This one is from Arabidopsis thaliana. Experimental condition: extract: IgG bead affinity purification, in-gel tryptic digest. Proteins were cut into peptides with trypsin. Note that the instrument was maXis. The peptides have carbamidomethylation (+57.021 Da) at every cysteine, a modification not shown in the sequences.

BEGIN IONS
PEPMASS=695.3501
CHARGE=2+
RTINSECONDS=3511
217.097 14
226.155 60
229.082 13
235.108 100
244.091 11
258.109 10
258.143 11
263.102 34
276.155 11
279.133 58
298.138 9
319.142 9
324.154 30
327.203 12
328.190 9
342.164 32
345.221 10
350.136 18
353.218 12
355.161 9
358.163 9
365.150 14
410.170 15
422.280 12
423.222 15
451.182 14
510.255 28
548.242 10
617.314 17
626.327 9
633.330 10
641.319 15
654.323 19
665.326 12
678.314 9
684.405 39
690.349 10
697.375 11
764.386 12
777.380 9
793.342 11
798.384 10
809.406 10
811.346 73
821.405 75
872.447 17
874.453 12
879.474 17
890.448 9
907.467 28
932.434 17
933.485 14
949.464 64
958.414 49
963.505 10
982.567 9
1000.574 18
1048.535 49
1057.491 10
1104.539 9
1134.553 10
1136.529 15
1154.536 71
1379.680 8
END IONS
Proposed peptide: [Delta:H(2)C(2)]-DSIVQGFQWGAR
How sure: tentative, 50%
Peak assignments: y7+ (821.405), y8+ (949.464), y9+ (1048.535), b3+ (342.164), b3-H2O+ (324.154), y8-NH3+ (932.434), y5+ (617.314), b4-H2O+ (423.222), b2+ (229.082), y6+ (764.386)